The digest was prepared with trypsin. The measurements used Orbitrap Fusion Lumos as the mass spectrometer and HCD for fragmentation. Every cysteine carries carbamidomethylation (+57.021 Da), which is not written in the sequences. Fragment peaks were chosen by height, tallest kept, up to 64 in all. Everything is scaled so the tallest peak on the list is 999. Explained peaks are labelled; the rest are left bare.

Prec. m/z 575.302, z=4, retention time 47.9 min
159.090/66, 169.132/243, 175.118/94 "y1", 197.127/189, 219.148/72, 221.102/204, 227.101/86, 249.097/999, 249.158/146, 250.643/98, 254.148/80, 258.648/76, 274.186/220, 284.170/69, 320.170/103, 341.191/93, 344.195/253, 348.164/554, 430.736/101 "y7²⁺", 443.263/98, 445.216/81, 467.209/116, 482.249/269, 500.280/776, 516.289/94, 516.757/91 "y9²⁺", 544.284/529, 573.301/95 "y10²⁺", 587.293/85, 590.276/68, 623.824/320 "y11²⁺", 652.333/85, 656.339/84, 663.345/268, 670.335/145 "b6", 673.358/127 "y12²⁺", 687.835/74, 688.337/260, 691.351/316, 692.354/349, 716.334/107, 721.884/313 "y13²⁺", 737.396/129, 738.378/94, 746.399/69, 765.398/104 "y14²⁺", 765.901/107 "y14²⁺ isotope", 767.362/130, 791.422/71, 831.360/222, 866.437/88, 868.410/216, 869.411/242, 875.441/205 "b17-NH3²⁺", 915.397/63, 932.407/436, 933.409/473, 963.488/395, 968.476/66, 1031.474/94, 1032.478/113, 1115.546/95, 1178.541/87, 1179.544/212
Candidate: KVTPDEVSPVTLGDNLTSNRR - probable
Modifications: none
Molecular formula: C96H164N30O35
Monoisotopic mass: 2297.1975 Da
Intensity explained: 14%
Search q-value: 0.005
Neutral mass: 2297.179 Da